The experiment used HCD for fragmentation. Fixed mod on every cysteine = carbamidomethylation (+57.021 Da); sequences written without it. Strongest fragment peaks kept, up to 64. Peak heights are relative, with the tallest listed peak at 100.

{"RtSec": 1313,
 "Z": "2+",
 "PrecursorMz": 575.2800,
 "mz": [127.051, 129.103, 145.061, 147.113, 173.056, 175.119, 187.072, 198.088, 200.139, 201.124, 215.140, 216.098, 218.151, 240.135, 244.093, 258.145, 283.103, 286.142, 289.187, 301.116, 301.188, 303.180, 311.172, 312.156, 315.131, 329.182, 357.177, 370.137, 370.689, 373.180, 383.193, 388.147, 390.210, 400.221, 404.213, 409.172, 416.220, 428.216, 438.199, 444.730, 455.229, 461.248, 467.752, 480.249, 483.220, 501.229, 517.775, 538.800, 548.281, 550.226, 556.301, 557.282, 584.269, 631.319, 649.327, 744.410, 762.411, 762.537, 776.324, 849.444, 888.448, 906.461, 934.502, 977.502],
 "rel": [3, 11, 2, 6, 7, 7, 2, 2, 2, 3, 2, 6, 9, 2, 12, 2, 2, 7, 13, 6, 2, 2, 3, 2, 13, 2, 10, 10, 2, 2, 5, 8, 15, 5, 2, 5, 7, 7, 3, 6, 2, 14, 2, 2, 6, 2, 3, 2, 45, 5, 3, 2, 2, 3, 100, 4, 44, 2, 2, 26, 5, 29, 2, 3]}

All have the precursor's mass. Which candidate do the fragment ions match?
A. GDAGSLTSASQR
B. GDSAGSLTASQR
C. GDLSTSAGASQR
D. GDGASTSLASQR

Pick A, GDAGSLTSASQR. Matched ions (b and y): 15 for A, 8 for B, 7 for C and 10 for D.

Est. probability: 99%
Fragment ions: 145.061 (a_2+), 173.056 (b_2+), 175.119 (y_1+), 187.072 (DA internal), 201.124 (SL internal), 215.140 (LT internal), 216.098 (a_3+), 240.135 (GSL-H2O internal), 244.093 (b_3+), 258.145 (GSL internal), 283.103 (b_4-H2O+), 301.116 (b_4+), 303.180 (y_2+), 329.182 (AGSL internal), 370.137 (b_5-H2O+), 373.180 (y_3-NH3+), 388.147 (b_5+), 390.210 (y_3+), 416.220 (y_8-H2O++), 444.730 (y_9-H2O++), 461.248 (y_4+), 480.249 (y_10-H2O++), 483.220 (b_6-H2O+), 501.229 (b_6+), 548.281 (y_5+), 584.269 (b_7-H2O+), 631.319 (y_6-H2O+), 649.327 (y_6+), 762.411 (y_7+), 849.444 (y_8+), 888.448 (y_9-H2O+), 906.461 (y_9+), 977.502 (y_10+)